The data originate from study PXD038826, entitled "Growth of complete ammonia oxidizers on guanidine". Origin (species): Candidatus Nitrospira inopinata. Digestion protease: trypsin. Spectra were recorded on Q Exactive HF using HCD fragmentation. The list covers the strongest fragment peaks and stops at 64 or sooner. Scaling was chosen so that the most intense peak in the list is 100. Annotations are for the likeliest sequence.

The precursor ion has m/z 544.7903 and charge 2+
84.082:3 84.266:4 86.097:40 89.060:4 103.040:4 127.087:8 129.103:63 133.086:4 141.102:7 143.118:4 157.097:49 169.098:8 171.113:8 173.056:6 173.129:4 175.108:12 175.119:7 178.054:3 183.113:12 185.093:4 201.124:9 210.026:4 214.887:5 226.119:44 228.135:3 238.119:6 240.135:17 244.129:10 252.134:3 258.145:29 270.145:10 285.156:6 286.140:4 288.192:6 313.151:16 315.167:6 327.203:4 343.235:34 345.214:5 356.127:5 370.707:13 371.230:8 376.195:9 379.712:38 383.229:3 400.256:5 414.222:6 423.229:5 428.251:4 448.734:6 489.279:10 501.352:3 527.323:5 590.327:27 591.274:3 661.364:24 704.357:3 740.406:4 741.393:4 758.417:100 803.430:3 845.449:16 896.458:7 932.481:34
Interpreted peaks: 175.119 -> y1 +R | 376.195 -> y3 +NS | 489.279 -> y4 +L | 590.327 -> y5 +T | 661.364 -> y6 +A | 758.417 -> y7 +P | 379.712 -> y7^2 | 845.449 -> y8 +S | 423.229 -> y8^2 | 932.481 -> y9 +S | 157.097 -> b1 +(+43.01)-L | 244.129 -> b2 +S | 740.406 -> y7-H2O | 741.393 -> y7-NH3 | 370.707 -> y7-H2O^2 | 414.222 -> y8-H2O^2 | 226.119 -> b2-H2O | 313.151 -> b3-H2O | 129.103 -> a1 | 141.102 -> int PA-CO | 169.098 -> int PA | 185.093 -> int SP | 228.135 -> int LN | 252.134 -> int PAT-H2O | 270.145 -> int PAT | 315.167 -> int LNS | 383.229 -> int PATL | 86.097 -> L/I immonium
Peptide matches: {"(+43.01)-LSSPATLNSR": 0.90}
Modifications: carbamylation on the N-terminus
Calculated mass: 1087.5622 Da
Precursor mass error: +3.5 ppm
Matched intensity: 69%
Backbone bonds with an ion: 8 of 9
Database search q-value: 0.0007
From protein: Trypsin (P00761)
Residues whose order the peaks leave open: N8-S9